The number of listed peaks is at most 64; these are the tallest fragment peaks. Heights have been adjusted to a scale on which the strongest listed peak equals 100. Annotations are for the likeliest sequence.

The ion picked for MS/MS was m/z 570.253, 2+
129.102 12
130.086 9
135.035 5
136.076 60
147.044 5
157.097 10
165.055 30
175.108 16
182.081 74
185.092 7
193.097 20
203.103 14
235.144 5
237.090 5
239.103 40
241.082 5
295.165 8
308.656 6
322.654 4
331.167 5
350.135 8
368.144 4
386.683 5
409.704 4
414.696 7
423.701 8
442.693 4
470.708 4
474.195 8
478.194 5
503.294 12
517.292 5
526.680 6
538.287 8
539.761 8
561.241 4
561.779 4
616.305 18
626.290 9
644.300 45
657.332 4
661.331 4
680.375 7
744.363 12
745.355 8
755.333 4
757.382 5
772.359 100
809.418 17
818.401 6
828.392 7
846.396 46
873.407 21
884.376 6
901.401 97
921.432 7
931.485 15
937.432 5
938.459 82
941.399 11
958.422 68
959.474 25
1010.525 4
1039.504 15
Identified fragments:
| m/z | ion |
|---|---|
| 182.081 | y(1) +Y |
| 239.103 | y(2) +G |
| 368.144 | y(3) +E |
| 937.432 | y(8) |
| 474.195 | b(4) |
| 644.300 | b(6) +GL |
| 322.654 | b(6)^2 |
| 772.359 | b(7) +Q |
| 386.683 | b(7)^2 |
| 901.401 | b(8) +E |
| 958.422 | b(9) +G |
| 350.135 | y(3)-H2O |
| 478.194 | y(4)-H2O |
| 626.290 | b(6)-H2O |
| 755.333 | b(7)-NH3 |
| 884.376 | b(8)-NH3 |
| 442.693 | b(8)-NH3^2 |
| 941.399 | b(9)-NH3 |
| 470.708 | b(9)-H2O^2 |
| 616.305 | a(6) |
| 744.363 | a(7) |
| 873.407 | a(8) |
| 561.241 | parent-H2O^2 |
| 136.076 | immonium Y |
Match: DSDRGLQEGY (0.99)
Share of listed intensity explained: 56%
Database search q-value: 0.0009
Protein match: (E3-independent) E2 ubiquitin-conjugating enzyme (UBE2O, Q9C0C9)
Taxon: Homo sapiens
Neutral mass: 1138.491 Da
Order not fixed by the main ion series: D1-S2, D3-R4, G5-L6
Looks chimeric with: TTEERTQLY (2+, m/z 570.78): b(2) 203.103, y(2) 295.165, y(5) 680.375, y(6) 809.418, b(7) 846.396, y(7) 938.459, b(8) 959.474, y(8) 1039.504

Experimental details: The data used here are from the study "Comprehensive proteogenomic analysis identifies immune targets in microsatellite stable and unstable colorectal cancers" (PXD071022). The sample under study is from Homo sapiens. Conditions of this sample: material: primary tumor tissue (large intestine); clinical group: colorectal adenocarcinoma; extract: HLA class I peptides (W6/32 immunoprecipitation). Was there a digestion step? No, the peptides were measured without protease treatment. Instrument = Orbitrap Ascend.